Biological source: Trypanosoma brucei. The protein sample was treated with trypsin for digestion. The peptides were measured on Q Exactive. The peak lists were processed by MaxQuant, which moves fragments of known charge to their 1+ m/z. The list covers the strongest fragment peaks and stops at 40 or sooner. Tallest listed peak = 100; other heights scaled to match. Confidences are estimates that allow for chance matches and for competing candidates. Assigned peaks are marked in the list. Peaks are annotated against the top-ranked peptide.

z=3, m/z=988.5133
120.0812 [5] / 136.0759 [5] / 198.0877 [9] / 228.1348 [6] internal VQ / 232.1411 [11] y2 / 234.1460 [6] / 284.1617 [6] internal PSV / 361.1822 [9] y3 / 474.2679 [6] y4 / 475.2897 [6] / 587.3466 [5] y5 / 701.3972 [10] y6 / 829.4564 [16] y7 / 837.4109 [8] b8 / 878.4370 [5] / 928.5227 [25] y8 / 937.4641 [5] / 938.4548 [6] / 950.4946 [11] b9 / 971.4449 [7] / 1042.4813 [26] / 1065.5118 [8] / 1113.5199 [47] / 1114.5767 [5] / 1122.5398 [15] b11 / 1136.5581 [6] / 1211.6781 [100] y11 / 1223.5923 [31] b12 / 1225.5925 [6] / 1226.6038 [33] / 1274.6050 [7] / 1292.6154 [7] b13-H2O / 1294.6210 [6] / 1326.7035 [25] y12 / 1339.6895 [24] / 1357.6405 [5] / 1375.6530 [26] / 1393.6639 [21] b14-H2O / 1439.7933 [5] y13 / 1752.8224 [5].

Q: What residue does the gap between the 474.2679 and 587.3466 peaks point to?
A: The difference is 113.0787, which corresponds to leucine or isoleucine (L/I), residue mass 113.0841.

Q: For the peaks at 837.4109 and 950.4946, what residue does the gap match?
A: Here the gap is 113.0837, a match for leucine or isoleucine (L/I) with its residue mass of 113.0841.

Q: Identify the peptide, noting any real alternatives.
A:
  IASGLHEELGDTSTLLDPSVVQNLIEGR (0.99)